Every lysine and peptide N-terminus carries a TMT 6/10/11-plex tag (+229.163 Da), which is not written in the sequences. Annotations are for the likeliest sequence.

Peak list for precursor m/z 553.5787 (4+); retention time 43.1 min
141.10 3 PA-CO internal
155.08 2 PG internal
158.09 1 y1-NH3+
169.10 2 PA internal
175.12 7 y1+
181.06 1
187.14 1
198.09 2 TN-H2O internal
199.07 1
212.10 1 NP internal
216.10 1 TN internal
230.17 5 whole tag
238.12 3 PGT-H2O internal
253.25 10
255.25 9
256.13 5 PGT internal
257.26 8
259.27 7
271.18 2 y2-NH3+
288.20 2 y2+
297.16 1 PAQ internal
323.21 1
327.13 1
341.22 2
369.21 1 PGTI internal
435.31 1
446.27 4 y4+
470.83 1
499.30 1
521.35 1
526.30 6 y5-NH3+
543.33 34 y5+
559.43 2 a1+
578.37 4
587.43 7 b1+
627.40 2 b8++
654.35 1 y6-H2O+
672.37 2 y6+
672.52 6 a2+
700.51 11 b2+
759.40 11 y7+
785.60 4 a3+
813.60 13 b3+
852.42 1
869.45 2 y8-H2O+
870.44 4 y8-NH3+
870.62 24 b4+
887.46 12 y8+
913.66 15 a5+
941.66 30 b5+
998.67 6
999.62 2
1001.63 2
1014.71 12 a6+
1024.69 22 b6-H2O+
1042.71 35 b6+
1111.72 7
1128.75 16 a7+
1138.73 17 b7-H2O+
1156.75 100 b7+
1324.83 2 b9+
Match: KIIGATNPAQSEPGTIR
Match confidence: firm
Chemical formula: C91[13C]8H169N25[15N]2O29; Mass error: +3.1 ppm; Bond coverage: 15 of 16; Measured neutral mass: 2210.286 Da

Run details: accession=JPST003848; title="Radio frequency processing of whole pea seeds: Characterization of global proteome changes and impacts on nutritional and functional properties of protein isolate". The sample was obtained from Lathyrus oleraceus subsp. oleraceus. Protein cleavage by trypsin. Recorded on Q Exactive.